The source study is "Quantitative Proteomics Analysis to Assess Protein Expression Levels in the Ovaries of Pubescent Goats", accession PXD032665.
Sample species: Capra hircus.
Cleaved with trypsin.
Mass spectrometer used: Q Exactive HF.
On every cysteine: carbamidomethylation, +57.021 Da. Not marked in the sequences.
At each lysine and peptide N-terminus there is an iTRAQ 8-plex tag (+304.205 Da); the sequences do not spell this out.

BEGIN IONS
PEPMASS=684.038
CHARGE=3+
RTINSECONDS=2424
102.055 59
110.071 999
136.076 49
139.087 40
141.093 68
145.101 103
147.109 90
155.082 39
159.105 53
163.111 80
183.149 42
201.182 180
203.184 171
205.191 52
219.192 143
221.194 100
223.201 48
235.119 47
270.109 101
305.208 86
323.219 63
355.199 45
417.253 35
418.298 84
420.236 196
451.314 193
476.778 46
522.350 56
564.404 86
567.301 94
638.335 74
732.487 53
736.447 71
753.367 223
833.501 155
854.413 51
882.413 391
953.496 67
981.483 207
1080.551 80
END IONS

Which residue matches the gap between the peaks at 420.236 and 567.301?
Gap: 147.065 | Match: phenylalanine (F) | Residue mass: 147.068

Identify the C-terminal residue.
K, lysine.

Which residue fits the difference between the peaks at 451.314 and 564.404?
The match is leucine or isoleucine (L/I): gap 113.090, residue mass 113.084.

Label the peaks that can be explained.
- 102.06: imm. E
- 110.07: imm. H
- 155.08: PG internal
- 235.12: HP internal
- 270.11: PGD internal
- 417.25: y5++
- 420.24: b1
- 451.31: y1
- 476.78: y6-H2O++
- 564.40: y2
- 567.30: b2
- 638.34: b3
- 736.45: y4
- 753.37: b4
- 833.50: y5
- 854.41: a5
- 882.41: b5
- 981.48: b6
- 1080.55: b7

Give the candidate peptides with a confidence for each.
DFADEVVHPGDLK
Estimated probability: 0.99

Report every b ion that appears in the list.
b1, b2, b3, b4, b5, b6 and b7.